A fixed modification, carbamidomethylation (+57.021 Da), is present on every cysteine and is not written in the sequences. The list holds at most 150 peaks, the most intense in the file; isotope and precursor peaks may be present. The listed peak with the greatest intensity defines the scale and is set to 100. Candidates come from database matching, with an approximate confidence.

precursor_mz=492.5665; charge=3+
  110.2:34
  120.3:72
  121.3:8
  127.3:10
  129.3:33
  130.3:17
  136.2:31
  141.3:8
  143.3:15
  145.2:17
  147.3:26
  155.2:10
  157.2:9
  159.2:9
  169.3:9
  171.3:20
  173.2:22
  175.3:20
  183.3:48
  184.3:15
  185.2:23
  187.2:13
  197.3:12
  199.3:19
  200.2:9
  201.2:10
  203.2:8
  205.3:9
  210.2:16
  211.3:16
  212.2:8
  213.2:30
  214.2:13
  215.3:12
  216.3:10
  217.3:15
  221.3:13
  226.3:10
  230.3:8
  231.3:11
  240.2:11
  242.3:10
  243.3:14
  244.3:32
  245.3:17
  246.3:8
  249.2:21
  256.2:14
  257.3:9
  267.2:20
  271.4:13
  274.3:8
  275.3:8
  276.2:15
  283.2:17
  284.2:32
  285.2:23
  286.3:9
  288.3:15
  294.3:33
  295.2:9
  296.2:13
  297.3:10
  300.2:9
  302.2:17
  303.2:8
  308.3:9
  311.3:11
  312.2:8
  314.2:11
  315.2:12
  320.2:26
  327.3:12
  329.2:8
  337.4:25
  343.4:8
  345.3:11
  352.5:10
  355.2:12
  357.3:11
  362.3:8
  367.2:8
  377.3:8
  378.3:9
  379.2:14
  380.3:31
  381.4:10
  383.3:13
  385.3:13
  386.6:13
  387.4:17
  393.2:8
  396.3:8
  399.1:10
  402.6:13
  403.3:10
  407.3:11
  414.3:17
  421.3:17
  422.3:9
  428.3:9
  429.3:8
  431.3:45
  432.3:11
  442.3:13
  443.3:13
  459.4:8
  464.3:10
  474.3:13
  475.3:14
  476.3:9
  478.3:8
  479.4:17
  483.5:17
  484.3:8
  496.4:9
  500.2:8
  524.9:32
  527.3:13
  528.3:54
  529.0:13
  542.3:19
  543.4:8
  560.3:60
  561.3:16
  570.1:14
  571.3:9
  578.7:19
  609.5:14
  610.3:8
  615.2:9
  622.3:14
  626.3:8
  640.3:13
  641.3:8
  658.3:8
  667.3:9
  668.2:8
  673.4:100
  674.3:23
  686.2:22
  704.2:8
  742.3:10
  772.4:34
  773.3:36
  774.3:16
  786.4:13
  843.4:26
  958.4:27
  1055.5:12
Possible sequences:
#1 DGM(ox)TPDAVIEHFK [firm]
Modifications: oxidation on M3 | Theoretical neutral mass: 1474.6762 Da | Error: +1.0 ppm | Explained intensity: 26% | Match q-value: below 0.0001 | Residues the ladder does not order: D1-T4
Assignments: 110.2 is immonium H; 120.3 is immonium F; 147.3 is y1; 294.3 is y2; 320.2 is b3 or y8³⁺; 421.3 is b4; 431.3 is y3; 432.3 is y3+i; 500.2 is b5-H2O; 528.3 is y9²⁺; 560.3 is y4; 561.3 is y4+i; 673.4 is y5; 674.3 is y5+i; 704.2 is b7; 772.4 is y6; 843.4 is y7; 958.4 is y8; 1055.5 is y9

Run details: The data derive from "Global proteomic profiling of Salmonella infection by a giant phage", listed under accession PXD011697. The sample was taken from Salmonella phage SPN3US. Experimental condition: material: cells; medium: M9CA medium with glucose. Cleavage enzyme: trypsin. The peptides were measured on Orbitrap Fusion Lumos. Expect fragment mass errors of up to 0.5 m/z.